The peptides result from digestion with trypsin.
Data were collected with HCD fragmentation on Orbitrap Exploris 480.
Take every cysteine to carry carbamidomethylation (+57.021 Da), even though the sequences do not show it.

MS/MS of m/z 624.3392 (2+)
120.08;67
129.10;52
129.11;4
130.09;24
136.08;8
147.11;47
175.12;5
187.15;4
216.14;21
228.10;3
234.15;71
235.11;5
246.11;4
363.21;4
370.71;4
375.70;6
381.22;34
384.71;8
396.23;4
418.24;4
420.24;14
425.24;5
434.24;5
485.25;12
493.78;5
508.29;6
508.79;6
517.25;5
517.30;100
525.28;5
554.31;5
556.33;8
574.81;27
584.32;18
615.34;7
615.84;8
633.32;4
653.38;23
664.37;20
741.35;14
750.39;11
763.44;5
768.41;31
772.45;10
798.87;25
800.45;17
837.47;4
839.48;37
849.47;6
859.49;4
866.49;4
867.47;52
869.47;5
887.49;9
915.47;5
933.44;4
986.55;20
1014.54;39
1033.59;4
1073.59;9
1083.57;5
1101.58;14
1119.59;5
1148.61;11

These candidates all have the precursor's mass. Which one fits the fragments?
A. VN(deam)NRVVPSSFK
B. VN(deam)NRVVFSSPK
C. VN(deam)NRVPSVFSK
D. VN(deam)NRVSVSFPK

Option C: VN(deam)NRVPSVFSK.

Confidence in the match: secure, 98%
What each peak is: 517.30 is y(9)(2+), 234.15 is y(2), 120.08 is immonium F, 867.47 is b(8), 129.10 is y(1)-18, 147.11 is y(1), 1014.54 is b(9), 839.48 is a(8), 381.22 is y(3), 768.41 is b(7), 574.81 is y(10)(2+), 130.09 is y(1)-17, 216.14 is y(2)-18, 986.55 is a(9), 664.37 is y(6), 584.32 is b(5), 1101.58 is b(10), 485.25 is b(4), 750.39 is b(7)-18, 1148.61 is y(10), 615.84 is parent-18(2+) 13C, 556.33 is a(5), 384.71 is b(7)(2+), 615.34 is parent-18(2+), 375.70 is b(7)-18(2+), 508.79 is y(9)-17(2+), 849.47 is b(8)-18, 508.29 is y(9)-18(2+), 1083.57 is b(10)-18, 763.44 is y(7), 425.24 is b(8)-18(2+), 434.24 is b(8)(2+), 235.11 is int. FS, 1033.59 is y(9), 363.21 is y(3)-18